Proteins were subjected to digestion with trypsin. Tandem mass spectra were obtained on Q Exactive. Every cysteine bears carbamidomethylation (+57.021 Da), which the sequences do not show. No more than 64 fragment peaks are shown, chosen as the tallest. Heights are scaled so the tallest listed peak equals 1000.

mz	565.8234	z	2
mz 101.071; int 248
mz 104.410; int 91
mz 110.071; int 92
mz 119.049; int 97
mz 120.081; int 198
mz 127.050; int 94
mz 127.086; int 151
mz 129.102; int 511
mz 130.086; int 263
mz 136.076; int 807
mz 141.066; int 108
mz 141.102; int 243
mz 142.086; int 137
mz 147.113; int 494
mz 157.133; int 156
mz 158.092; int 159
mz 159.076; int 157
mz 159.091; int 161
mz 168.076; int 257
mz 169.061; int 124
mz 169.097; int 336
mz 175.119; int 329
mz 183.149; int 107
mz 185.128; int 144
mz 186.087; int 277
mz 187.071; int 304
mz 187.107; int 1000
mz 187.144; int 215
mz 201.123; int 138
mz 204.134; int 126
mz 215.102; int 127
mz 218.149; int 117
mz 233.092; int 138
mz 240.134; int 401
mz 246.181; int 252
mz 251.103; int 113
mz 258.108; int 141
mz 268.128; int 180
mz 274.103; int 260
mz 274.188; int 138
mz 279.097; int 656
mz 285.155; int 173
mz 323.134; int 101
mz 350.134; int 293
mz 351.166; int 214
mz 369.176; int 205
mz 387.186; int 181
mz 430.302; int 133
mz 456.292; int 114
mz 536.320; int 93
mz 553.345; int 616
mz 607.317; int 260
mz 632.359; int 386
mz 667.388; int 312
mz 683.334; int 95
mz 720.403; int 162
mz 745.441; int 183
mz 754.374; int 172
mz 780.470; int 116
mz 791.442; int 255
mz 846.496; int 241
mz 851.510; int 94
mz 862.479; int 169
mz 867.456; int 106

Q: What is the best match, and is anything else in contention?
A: QGVTLSDALVK
P(correct): 99%

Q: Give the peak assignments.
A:
  101.071 a1
  129.102 y1-H2O
  130.086 y1-NH3
  147.113 y1
  158.092 a2
  168.076 b2-H2O
  169.061 b2-NH3
  186.087 b2
  246.181 y2
  268.128 b3-NH3
  274.103 internal SDA
  285.155 b3
  369.176 b4-NH3
  387.186 internal LSDA
  430.302 y4
  632.359 y6
  683.334 b7-H2O
  745.441 y7
  754.374 b8-H2O
  846.496 y8
  867.456 b9-H2O
Likely co-fragmented peptide: YDALNPPALR/2 at m/z 565.30, with y1 175.119, b2 279.097, b3 350.134, y4 456.292, y5 553.345, y6 667.388, y7 780.470, y8 851.510